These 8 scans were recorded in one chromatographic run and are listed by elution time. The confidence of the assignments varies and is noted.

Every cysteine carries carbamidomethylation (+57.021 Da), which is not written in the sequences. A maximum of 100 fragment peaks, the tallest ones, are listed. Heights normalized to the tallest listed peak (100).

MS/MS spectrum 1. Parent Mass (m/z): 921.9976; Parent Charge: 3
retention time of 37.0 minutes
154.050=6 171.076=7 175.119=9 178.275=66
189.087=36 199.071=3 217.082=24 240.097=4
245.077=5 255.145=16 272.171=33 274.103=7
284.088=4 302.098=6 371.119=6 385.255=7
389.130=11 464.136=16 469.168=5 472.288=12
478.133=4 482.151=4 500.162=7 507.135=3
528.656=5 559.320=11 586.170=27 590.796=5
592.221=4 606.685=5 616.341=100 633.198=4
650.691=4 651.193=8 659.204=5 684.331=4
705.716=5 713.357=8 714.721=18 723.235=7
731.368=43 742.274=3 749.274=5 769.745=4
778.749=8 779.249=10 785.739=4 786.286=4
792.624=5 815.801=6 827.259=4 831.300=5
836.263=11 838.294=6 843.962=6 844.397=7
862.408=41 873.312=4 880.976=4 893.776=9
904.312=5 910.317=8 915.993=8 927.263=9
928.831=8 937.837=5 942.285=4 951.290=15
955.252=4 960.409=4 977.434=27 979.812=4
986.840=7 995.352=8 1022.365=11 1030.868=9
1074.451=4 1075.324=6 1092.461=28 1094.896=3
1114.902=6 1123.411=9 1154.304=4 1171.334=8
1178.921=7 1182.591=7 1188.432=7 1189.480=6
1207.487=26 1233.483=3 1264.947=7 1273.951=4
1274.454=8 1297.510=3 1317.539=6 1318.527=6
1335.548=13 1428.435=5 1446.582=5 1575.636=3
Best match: SEGDEGQADDDEQQDDDM[Oxidation]NGSSLPR, carrying a potassium ion in place of a proton (+37.956 Da) at an undetermined site [0.40]
Annotation: y6 (616.341), a2 (189.087), y2 (272.171), b2 (217.082), y2-NH3 (255.145), y4 (472.288), b4 (389.130), y5 (559.320), y18-H2O 2+ (1022.365), y1 (175.119), prec-H2O 3+ (915.993), y23 2+ (1274.454), y7-NH3 (713.357), y3 (385.255), b3 (274.103), b5-H2O (500.162), y21 2+ (1188.432), y17-H2O 2+ (986.840), b4-H2O (371.119), internal EGD (302.098), y20-H2O 2+ (1114.902), internal EGD-H2O (284.088), b2-H2O (199.071)

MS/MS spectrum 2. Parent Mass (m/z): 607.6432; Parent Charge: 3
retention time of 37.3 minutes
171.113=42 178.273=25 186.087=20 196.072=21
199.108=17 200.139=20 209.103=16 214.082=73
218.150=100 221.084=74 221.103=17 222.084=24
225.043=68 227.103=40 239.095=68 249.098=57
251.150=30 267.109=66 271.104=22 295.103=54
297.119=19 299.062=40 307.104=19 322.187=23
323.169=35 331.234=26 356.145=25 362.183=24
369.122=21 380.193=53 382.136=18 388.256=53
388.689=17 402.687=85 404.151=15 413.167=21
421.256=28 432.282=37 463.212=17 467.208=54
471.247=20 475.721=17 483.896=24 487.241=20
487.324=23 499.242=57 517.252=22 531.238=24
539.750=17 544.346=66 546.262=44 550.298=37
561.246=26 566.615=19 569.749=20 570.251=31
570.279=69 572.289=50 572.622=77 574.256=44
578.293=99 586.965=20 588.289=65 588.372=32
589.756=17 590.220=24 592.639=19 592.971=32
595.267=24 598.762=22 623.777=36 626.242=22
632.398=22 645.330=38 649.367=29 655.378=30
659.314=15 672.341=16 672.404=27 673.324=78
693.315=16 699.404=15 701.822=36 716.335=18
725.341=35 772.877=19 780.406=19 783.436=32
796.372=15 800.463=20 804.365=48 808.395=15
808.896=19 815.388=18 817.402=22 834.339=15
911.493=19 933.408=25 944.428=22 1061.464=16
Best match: VAIHEVMEQQTVTIAK + an aluminium ion in place of three protons (+23.958 Da) (site open) [0.90]
Annotation: y2 (218.150), b7 2+ (402.687), b6 (673.324), b8 2+ (467.208), b7 (804.365), b5 (574.256), a5 (546.262), b2 (171.113), a6 (645.330), y4 (432.282), b4 (421.256), y3 (331.234), b8 (933.408), b10 2+ (595.267), b9 2+ (531.238), internal AIH (322.187), y14-NH3 2+ (817.402), y6 (632.398), y2-H2O (200.139), b9 (1061.464), internal IHE[Cation:Al] (404.151)

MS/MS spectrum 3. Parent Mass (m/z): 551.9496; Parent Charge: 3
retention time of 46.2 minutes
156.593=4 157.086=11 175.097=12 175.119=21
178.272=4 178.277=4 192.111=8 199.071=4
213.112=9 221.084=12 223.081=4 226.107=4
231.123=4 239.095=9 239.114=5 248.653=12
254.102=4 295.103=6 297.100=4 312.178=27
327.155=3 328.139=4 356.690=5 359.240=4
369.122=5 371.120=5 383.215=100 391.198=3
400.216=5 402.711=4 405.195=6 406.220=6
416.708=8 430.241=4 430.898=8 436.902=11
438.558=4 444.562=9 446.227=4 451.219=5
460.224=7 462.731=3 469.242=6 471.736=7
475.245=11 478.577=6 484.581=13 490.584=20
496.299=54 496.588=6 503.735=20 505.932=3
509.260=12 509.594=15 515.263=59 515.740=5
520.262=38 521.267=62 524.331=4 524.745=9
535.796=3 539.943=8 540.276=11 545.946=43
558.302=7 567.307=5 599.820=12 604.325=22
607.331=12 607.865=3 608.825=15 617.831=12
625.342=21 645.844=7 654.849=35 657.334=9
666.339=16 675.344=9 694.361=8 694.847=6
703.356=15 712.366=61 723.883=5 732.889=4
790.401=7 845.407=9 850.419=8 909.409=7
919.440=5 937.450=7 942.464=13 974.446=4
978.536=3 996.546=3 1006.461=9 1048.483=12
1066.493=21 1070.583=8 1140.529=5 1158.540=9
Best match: no peptide assigned

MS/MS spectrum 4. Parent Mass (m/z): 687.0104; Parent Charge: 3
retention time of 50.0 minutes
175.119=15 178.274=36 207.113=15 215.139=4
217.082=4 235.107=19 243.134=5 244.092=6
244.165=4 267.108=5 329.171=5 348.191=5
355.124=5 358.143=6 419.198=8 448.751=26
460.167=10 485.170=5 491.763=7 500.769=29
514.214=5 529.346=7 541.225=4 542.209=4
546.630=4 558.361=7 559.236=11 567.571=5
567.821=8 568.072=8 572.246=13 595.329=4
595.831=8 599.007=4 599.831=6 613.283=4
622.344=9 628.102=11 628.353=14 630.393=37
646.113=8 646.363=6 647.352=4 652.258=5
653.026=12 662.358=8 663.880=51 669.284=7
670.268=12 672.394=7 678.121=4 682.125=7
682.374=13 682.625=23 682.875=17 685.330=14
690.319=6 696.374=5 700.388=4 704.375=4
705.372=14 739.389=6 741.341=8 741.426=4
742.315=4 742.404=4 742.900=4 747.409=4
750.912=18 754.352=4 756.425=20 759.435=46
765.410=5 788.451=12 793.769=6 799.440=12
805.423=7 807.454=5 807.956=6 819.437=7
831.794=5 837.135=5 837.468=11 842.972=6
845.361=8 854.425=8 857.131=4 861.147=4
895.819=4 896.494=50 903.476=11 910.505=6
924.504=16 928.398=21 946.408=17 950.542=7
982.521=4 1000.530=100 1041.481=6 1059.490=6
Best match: TFHADICTLPDTEKQIK[Acetyl] [0.65] or TFHADICTLPDTEK[Acetyl]QIK [0.35]
Localization is not certain.
Annotation (top candidate): y8 (1000.530), y8 2+ (500.769), b8-H2O (928.398), b8 (946.408), b6 (685.330), b5 (572.246), y6 (788.451), y7 (903.476), b7 (845.361), y4 (558.361), y8-H2O 2+ (491.763), b9-H2O (1041.481), b9 (1059.490), y8-H2O (982.521)

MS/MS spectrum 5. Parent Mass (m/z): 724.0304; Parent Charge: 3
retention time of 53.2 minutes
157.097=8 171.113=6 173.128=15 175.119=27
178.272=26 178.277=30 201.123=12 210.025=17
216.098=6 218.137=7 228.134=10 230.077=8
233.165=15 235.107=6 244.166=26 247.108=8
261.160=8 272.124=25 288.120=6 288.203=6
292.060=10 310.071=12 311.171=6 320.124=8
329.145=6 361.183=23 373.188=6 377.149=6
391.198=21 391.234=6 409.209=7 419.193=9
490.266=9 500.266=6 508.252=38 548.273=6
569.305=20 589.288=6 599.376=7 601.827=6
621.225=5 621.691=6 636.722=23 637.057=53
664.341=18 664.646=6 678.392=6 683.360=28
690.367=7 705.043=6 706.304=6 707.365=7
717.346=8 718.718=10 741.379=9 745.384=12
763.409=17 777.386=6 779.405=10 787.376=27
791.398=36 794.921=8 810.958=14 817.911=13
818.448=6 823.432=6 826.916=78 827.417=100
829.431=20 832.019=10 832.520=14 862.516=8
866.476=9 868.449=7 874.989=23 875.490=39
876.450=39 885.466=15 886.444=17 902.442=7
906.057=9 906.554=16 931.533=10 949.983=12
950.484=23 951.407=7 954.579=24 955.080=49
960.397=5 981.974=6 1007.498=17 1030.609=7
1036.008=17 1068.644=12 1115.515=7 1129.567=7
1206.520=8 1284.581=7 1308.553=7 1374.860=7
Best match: VGDFVATDLDTGRPSTTVRY [0.99]
Precursor mass error: -0.4 ppm
Residues the ladder does not order: T7-D8, L9-D10, T11-G12, P14-Y20
Annotation: y15 2+ M+1 (827.417), y15 2+ (826.916), y16 2+ (876.450), y14 2+ (791.398), y12 2+ (683.360), b3 (272.124), y17 2+ M+1 (950.484), a4 (391.198), y10 2+ (569.305), y18 2+ (1007.498), y19 2+ (1036.008), y15-H2O 2+ (817.911), y17 2+ (949.983), b4 (419.193), y8 2+ (490.266), b2 (157.097), internal GDF (320.124), y7 (823.432), internal ATD (288.120), y5-H2O 2+ (311.171)

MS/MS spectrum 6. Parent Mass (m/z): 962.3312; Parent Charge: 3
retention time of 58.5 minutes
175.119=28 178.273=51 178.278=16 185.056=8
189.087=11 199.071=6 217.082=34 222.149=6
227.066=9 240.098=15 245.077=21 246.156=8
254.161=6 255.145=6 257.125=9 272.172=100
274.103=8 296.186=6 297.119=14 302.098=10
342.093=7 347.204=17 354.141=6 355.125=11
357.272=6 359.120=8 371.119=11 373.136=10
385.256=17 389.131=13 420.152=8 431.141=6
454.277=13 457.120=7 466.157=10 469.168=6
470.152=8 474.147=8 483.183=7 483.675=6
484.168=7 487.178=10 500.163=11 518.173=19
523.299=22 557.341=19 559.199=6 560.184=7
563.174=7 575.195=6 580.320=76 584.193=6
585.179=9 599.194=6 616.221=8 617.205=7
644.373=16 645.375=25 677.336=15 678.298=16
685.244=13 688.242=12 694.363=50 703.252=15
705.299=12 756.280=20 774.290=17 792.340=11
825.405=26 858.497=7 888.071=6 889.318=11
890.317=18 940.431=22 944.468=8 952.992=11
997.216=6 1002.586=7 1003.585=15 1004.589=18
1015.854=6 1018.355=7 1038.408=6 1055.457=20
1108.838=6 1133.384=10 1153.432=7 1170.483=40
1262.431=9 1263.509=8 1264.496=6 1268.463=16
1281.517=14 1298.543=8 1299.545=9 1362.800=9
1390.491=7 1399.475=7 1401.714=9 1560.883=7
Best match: SEGDEGQADEDEQQDDDMNGS[Phospho]S[Phospho]LPR selected as M+1 [0.99]
Residues the ladder does not order: S1-E2, Q14-M18, N19-S22
Annotation: y2 (272.172), b2 (217.082), y1 (175.119), b8-H2O (756.280), b5 (518.173), y7 (890.317), b8 (774.290), y3 (385.256), y6-H3PO4 (678.298), y11-H3PO4 (1268.463), b7 (703.252), b4 (389.131), b7-H2O (685.244), y4-H3PO4 (454.277), internal DEQ-H2O (355.125), a2 (189.087), b5-H2O (500.163), b4-H2O (371.119), y7-H3PO4 (792.340), b9 (889.318), internal DEQ (373.136), internal EGD (302.098), internal QQDD (487.178), b11 (1133.384), b12 (1262.431), internal GQA (257.125), internal QDD (359.120), b3 (274.103), internal QDDD (474.147), y10-H2O 2+ (617.205), y9-NH3 2+ (560.184), b10 (1018.355), y10-H3PO4 (1153.432), b13 (1390.491), y2-H2O (254.161), b6 (575.195), y2-NH3 (255.145), b2-H2O (199.071), internal EGDE (431.141), y9-H3PO4 (1038.408)

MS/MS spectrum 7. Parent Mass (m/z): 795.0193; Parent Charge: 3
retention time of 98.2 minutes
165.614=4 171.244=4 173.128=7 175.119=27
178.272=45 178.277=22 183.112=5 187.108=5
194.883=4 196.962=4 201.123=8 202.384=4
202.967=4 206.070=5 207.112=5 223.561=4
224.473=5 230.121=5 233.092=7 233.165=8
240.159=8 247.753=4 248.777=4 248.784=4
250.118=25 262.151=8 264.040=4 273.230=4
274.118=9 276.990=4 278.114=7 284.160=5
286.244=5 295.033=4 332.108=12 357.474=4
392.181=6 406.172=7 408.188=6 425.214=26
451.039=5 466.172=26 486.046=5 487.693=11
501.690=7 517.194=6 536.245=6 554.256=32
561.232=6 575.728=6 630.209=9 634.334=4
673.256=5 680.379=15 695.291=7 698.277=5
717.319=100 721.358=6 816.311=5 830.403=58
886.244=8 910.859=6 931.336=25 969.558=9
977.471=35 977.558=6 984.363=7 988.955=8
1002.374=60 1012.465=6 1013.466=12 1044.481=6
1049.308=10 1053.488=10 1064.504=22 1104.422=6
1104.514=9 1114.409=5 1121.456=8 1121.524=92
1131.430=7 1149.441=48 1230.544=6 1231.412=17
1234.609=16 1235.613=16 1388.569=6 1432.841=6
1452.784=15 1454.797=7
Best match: N[Deamidated]Y[Phospho]QEAKDAFLGSFLYEYSR selected as M+1 [0.60] or NY[Phospho]QEAKDAFLGSFLYEYSR selected as M+2 [0.20] or NY[Phospho]Q[Deamidated]EAKDAFLGSFLYEYSR selected as M+1 [0.05]
A deamidated peptide is hard to tell from a heavier isotope of the unmodified one.
Annotation (top candidate): y5 (717.319), y9 (1121.524), y6 (830.403), y7 (977.471), y4 (554.256), y1 (175.119), y3 (425.214), y8 (1064.504), y10 M+1 (1235.613), y10 (1234.609), y2 (262.151), y3-NH3 (408.188), y4-H2O (536.245)

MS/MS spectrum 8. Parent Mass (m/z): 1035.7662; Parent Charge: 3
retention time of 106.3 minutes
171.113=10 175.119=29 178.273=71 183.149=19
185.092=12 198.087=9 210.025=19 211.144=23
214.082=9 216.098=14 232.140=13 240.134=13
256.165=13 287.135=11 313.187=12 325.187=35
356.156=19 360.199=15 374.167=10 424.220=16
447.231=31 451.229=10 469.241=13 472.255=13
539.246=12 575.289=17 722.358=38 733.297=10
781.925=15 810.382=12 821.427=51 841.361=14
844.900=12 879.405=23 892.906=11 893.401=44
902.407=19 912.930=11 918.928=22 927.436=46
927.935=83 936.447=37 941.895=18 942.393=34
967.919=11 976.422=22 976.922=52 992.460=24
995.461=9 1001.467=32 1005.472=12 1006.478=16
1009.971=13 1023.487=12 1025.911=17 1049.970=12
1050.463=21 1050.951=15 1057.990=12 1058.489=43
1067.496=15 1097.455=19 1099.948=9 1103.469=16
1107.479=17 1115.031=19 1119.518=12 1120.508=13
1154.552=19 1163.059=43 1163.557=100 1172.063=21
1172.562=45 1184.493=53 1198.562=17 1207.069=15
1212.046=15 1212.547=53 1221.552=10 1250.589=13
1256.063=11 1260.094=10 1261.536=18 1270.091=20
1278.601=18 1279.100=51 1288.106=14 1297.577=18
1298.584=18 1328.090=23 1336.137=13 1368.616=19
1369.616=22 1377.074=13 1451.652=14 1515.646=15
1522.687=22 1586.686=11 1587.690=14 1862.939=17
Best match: no peptide assigned

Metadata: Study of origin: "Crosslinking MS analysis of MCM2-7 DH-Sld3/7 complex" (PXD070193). The sample originates from Saccharomyces cerevisiae. Peptides were produced with trypsin as the protease. Instrument: Orbitrap Fusion Lumos.